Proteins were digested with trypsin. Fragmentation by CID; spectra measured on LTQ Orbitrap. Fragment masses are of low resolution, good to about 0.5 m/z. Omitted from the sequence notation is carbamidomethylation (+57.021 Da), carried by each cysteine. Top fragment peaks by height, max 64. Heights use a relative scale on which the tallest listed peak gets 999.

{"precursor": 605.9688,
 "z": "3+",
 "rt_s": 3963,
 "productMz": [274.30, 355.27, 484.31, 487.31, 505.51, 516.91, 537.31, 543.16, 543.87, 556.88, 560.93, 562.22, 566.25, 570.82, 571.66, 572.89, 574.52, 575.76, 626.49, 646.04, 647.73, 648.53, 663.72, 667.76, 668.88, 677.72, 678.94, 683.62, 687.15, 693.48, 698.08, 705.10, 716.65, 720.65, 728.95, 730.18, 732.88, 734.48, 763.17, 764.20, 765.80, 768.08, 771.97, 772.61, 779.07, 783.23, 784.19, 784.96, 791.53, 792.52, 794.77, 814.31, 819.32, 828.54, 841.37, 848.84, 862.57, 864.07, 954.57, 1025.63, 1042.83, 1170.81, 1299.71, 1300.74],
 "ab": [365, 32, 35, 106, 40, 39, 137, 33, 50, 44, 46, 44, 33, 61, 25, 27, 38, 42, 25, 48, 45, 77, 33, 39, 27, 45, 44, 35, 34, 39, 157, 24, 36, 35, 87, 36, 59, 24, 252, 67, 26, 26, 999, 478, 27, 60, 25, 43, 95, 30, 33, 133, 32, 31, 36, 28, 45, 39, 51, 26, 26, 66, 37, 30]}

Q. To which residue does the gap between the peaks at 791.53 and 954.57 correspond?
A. The residue mass of tyrosine (Y) is 163.06, which matches the gap of 163.04.

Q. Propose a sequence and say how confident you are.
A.
#1 SALREAYYSEEKDVR [0.98]

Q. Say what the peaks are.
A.
274.30 y2
763.17 b13-H2O²⁺
771.97 b13²⁺
791.53 b7
792.52 b7 M+1
862.57 y7
954.57 b8
1025.63 y8
1299.71 b11
1300.74 b11 M+1